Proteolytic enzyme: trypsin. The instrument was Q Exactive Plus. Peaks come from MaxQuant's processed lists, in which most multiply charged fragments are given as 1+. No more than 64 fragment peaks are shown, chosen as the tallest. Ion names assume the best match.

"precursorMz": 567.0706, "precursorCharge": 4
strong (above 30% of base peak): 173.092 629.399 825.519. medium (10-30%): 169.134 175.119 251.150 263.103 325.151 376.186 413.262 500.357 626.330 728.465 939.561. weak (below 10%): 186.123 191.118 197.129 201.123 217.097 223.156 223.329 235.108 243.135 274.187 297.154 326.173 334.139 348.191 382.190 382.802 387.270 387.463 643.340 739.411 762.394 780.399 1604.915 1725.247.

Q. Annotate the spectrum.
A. [(169.134, "internal PV-CO"), (173.092, "b2"), (175.119, "y1"), (186.123, "internal GK"), (197.129, "internal PV"), (223.156, "internal IH-CO"), (235.108, "internal FD-CO"), (243.135, "internal LE"), (251.150, "internal IH"), (263.103, "internal FD"), (274.187, "y2"), (326.173, "internal PVE"), (334.139, "internal AFD"), (376.186, "internal FDI"), (387.270, "y3"), (413.262, "y7++"), (500.357, "y4"), (629.399, "y5"), (643.340, "b6-H2O"), (728.465, "y6"), (780.399, "b7-H2O"), (825.519, "y7"), (939.561, "y8"), (1604.915, "y14")]

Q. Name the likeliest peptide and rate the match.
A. TAFDIIHLETGKNPVELLVR, 0.99

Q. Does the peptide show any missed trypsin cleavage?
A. 1: after K12.

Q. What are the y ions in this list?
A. y1, y2, y3, y4, y5, y6, y7, y8 and y14.

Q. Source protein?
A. Small ribosomal subunit protein uS7 (rps7, A0A060HG35), residues 92 to 111.

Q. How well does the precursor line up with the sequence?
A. Calculated m/z 567.0705 implies an error of +0.2 ppm.